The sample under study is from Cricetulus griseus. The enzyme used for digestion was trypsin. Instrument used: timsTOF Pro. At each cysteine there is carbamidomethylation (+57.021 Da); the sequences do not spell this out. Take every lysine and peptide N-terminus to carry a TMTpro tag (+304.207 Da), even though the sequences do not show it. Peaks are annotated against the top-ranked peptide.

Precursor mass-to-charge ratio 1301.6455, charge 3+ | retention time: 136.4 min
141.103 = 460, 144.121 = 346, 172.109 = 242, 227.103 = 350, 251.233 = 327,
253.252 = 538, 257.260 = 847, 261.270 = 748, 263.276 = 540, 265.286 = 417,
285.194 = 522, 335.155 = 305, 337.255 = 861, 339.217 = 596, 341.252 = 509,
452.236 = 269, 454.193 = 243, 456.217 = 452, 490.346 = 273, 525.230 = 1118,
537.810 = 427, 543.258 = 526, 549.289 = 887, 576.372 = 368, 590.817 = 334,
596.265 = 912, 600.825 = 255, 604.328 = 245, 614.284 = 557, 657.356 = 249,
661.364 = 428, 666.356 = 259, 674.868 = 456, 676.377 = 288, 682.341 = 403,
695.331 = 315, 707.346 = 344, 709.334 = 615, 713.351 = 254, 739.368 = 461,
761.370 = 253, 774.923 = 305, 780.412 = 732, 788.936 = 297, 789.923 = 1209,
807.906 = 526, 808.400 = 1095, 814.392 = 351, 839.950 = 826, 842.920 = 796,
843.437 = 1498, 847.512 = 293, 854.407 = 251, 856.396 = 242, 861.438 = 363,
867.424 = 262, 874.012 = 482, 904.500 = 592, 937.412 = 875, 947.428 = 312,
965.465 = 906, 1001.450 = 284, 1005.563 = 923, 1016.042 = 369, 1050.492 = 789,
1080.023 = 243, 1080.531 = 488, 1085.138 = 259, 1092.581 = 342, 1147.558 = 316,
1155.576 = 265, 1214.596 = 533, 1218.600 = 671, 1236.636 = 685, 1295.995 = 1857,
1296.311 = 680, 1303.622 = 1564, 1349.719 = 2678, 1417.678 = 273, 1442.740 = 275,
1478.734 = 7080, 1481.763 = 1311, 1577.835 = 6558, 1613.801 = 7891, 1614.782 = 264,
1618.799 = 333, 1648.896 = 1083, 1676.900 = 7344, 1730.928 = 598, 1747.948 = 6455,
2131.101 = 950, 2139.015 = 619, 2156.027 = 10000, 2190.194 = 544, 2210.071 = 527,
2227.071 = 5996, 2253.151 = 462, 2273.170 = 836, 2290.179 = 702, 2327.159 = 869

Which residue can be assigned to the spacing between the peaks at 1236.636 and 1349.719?
Between the peaks lies a gap of 113.083, matching leucine or isoleucine (L/I), for which the residue mass is 113.084.

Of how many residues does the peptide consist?
Number of residues: 38.

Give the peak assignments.
ion	m/z
y2	335.16
y4	549.29
y6	707.35
y8	937.41
y9	1050.49
y12	1303.62
y14	1417.68
y14^2	709.33
y16	1613.80
y17^2	842.92
y20^2	965.47
y22	2156.03
y23	2227.07
b3	576.37
b7	904.50
b8	1005.56
b9	1092.58
b11	1236.64
b12	1349.72
b14	1577.84
b15	1676.90
b16	1747.95
b22	2290.18
y22-NH3	2139.02
y23-NH3	2210.07
p-NH3^3	1296.00
int PE	227.10

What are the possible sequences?
1) LASPSGSTSSGLEVVAPEGTSAPVGGPGVLDDSATICR (confidence 90%)